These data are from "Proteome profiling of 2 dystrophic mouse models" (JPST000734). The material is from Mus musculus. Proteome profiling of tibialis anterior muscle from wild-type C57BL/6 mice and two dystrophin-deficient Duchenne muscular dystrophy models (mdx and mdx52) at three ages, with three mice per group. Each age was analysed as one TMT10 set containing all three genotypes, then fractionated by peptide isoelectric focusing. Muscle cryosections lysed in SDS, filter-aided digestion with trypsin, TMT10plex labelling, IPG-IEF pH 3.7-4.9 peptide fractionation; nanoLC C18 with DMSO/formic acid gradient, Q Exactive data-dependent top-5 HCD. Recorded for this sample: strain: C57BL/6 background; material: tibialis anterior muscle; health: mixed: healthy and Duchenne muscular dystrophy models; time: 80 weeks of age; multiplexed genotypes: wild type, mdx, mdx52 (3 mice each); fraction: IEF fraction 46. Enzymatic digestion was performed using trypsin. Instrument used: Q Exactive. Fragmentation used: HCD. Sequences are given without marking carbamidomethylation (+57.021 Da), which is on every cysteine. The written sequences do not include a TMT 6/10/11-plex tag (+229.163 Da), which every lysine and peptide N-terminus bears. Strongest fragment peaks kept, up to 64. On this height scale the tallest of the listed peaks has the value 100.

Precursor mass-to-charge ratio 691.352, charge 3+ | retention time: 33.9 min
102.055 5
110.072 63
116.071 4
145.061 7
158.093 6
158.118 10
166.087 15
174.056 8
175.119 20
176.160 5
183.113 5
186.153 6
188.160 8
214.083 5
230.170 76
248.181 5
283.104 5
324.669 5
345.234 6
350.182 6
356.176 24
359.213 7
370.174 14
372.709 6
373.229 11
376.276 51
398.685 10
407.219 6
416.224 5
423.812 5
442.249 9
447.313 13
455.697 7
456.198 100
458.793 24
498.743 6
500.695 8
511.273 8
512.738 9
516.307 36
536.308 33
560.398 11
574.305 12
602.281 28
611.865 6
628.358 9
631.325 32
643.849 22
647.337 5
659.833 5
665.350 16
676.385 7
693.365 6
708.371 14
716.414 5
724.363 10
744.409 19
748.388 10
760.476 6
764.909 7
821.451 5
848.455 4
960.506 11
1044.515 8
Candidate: ETNGLSGSSVVM[Oxidation]ECK (confidence 99%)
PTMs: oxidation on M12 | Calculated mass: 2071.0331 Da | Neutral mass: 2071.034 Da
Identified fragments:
102.055 5 immonium E
110.072 63 n/a
116.071 4 n/a
145.061 7 n/a
158.093 6 n/a
158.118 10 n/a
166.087 15 n/a
174.056 8 n/a
175.119 20 n/a
176.160 5 n/a
183.113 5 n/a
186.153 6 n/a
188.160 8 n/a
214.083 5 n/a
230.170 76 intact tag
248.181 5 n/a
283.104 5 n/a
324.669 5 y3-NH3^2+
345.234 6 n/a
350.182 6 n/a
356.176 24 n/a
359.213 7 b1
370.174 14 n/a
372.709 6 n/a
373.229 11 n/a
376.276 51 y1
398.685 10 n/a
407.219 6 n/a
416.224 5 n/a
423.812 5 n/a
442.249 9 b2-H2O
447.313 13 n/a
455.697 7 n/a
456.198 100 n/a
458.793 24 n/a
498.743 6 n/a
500.695 8 n/a
511.273 8 n/a
512.738 9 n/a
516.307 36 n/a
536.308 33 y2
560.398 11 n/a
574.305 12 b3
602.281 28 n/a
611.865 6 n/a
628.358 9 n/a
631.325 32 b4
643.849 22 n/a
647.337 5 y3-H2O
659.833 5 n/a
665.350 16 y3
676.385 7 n/a
693.365 6 n/a
708.371 14 n/a
716.414 5 a5
724.363 10 n/a
744.409 19 b5
748.388 10 y4-CH4SO
760.476 6 n/a
764.909 7 n/a
821.451 5 n/a
848.455 4 n/a
960.506 11 n/a
1044.515 8 b9-H2O